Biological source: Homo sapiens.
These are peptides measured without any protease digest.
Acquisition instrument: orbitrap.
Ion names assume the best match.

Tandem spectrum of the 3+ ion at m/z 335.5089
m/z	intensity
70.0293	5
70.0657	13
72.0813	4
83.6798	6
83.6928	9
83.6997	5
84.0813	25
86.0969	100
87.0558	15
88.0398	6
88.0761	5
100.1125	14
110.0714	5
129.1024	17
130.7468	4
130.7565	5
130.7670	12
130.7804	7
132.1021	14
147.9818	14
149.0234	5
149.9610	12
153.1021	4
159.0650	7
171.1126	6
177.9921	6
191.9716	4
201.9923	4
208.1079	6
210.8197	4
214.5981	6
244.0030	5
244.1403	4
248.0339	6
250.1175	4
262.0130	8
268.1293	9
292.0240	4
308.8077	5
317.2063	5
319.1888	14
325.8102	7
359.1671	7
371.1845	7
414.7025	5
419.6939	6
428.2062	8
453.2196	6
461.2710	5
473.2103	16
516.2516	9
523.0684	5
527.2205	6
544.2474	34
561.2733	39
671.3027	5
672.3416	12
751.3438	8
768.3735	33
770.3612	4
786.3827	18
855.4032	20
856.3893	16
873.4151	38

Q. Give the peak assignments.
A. 84.0813 imm(K-NH3), 86.0969 imm(L/I), 87.0558 imm(N), 88.0398 imm(D), 132.1021 y1, 244.1403 b2, 359.1671 b3, 428.2062 b8-H2O^2+, 461.2710 y4, 473.2103 b4, 516.2516 a5, 527.2205 b5-NH3, 544.2474 b5, 672.3416 b6, 768.3735 b7-H2O, 786.3827 b7, 855.4032 b8-H2O, 856.3893 b8-NH3, 873.4151 b8

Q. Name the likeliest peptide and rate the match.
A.
- SRDNAKNSL (high, 99%)